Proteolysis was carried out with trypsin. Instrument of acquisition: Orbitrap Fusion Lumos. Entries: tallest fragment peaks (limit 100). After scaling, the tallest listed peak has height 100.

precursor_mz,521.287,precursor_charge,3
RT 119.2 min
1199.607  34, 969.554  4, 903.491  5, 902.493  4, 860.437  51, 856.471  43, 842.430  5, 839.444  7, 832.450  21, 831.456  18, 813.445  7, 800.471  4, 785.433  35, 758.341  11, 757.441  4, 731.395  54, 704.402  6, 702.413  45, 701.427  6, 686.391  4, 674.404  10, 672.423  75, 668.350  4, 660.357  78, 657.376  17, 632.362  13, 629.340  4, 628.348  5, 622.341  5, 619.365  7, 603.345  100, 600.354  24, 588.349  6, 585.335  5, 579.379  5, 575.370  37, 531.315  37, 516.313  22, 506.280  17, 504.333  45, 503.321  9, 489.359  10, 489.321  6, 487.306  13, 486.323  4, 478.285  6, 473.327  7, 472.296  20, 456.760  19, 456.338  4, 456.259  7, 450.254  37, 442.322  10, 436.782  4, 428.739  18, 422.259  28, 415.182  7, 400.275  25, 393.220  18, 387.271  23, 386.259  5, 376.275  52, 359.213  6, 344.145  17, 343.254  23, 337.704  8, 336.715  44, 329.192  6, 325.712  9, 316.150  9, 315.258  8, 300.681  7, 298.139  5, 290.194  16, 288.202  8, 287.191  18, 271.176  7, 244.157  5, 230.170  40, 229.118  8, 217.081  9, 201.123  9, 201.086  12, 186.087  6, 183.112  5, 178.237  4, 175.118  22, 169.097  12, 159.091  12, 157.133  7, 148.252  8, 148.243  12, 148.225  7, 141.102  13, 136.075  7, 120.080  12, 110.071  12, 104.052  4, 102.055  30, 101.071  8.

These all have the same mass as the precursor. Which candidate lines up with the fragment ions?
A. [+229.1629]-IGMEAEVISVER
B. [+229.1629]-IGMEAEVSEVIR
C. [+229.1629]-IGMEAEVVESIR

Select B ([+229.1629]-IGMEAEVSEVIR). For the b and y ions, the match counts are 11 for A, 14 for B and 12 for C.

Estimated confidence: 99%
Peaks accounted for:
- imm E, 102.06
- imm M, 104.05
- y1, 175.12
- cleaved tag, 230.17
- y2-NH3, 271.18
- y2, 288.20
- internal EVS-H2O, 298.14
- a1, 315.26
- internal EVS, 316.15
- b1, 343.25
- y3, 387.27
- b2, 400.28
- a3, 503.32
- y4, 516.31
- b3, 531.32
- y5-H2O, 585.34
- y5, 603.35
- a4, 632.36
- b4, 660.36
- y6, 702.41
- b5, 731.40
- y7-H2O, 813.45
- y7, 831.46
- b6-H2O, 842.43
- b6, 860.44
- y8, 902.49
- y8 isotope, 903.49